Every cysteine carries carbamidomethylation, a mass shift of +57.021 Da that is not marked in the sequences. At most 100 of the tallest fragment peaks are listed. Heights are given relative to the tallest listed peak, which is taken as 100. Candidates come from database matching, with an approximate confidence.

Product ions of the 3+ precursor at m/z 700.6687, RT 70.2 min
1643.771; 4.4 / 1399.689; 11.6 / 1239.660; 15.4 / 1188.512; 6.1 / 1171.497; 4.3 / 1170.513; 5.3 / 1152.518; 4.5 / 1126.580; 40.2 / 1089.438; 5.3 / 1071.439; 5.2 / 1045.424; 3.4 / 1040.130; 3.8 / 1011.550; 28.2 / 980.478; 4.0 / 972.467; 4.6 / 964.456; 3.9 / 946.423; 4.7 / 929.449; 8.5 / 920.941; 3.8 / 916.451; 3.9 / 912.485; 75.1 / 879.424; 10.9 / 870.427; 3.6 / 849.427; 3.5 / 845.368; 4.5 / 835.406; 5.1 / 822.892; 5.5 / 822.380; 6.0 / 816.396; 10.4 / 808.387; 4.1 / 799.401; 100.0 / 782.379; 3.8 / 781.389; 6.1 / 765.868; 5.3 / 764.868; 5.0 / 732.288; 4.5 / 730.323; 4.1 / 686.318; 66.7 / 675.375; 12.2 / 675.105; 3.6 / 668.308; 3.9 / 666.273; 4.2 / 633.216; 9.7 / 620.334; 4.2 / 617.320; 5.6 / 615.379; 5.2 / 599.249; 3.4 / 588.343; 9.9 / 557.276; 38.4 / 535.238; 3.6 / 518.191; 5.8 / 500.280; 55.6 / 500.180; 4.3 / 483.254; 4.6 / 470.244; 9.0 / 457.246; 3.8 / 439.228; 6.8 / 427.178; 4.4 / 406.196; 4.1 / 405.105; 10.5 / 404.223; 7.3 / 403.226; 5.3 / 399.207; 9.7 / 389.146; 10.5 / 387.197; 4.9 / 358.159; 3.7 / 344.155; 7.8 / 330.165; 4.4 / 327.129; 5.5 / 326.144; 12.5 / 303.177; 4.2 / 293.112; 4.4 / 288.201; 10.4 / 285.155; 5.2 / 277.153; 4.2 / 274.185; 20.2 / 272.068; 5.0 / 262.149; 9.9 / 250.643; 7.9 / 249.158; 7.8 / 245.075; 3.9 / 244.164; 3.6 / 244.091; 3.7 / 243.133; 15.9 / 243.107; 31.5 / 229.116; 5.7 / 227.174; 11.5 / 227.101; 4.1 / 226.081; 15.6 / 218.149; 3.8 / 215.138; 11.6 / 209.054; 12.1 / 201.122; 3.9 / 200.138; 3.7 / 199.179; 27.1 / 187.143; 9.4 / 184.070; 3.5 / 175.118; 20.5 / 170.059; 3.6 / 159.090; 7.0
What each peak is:
mz,ion
175.12,y1
187.14,int TL-28
199.18,int II-28
201.12,int LD-28
215.14,int TL
226.08,b2-17
227.17,int II
229.12,int LD
243.11,b2
243.13,int IE
245.08,int DE
262.15,y2
326.14,b3-18
327.13,b3-17
330.17,int TLD
344.16,b3
358.16,int LDE
389.15,int CLD
399.21,y3
405.11,int DEC
439.23,b4-18
470.24,y4
518.19,int LDEC
557.28,y5
620.33,y11^2
668.31,y6-18
686.32,y6
764.87,y13^2
781.39,y7-18
782.38,y7-17
799.40,y7
822.38,y14^2
912.49,y8
920.94,y16-17^2
929.45,y16^2
1011.55,y9
1071.44,b9-18
1089.44,b9
1126.58,y10
1188.51,b10
1239.66,y11
1399.69,y12
1643.77,y14
ID: NQTLDECLDVIIESAHSR (99%)
Modifications: only the fixed ones
Chemical formula: C86H142N26O33S
Calculated mass: 2098.9953 Da
Mass error: -5.3 ppm
Intensity explained: 65%
Cleavages seen: 16 of 17
Order not shown by the fragments: N1-Q2

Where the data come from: Protease: trypsin. Which instrument and fragmentation? Orbitrap Fusion Lumos and HCD.